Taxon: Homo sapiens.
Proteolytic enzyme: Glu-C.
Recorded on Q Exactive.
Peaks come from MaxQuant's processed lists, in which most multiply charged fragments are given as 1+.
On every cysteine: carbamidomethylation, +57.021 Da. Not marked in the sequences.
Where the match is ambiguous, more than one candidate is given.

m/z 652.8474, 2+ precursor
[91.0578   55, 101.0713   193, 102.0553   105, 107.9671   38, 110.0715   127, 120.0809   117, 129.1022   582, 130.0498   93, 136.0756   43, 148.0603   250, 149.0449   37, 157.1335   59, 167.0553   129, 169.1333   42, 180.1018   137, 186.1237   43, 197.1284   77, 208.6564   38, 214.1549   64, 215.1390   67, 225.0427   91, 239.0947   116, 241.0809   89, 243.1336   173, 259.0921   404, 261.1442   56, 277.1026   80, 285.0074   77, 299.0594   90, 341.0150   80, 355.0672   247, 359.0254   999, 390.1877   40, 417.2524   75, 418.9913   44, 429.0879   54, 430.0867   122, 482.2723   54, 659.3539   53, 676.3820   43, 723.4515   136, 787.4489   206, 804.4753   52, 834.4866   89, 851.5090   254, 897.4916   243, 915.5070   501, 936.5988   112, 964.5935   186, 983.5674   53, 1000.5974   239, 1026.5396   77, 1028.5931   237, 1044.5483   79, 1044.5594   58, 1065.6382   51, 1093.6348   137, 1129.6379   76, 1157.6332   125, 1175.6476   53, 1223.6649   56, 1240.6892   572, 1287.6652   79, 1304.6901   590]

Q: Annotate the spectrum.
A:
148.0603,y1 +E
277.1026,y2 +E
390.1877,y3 +I
1044.5594,y8
659.3539,b5
787.4489,b6 +K
915.5070,b7 +Q
1028.5931,b8 +I
1157.6332,b9 +E
130.0498,y1-H2O
259.0921,y2-H2O
197.1284,b2-CH4SO
482.2723,b4-CH4SO
723.4515,b6-CH4SO
851.5090,b7-CH4SO
897.4916,b7-H2O
964.5935,b8-CH4SO
1093.6348,b9-CH4SO
1000.5974,a8
1129.6379,a9
1304.6901,precursor
101.0713,imm(Q)
102.0553,imm(E)

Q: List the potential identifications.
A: LM[Oxidation]ERLKQIEE (99%)

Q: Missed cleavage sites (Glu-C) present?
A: The number of missed sites is 2: after E3 and E9.

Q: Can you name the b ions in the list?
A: b5, b6, b7, b8 and b9.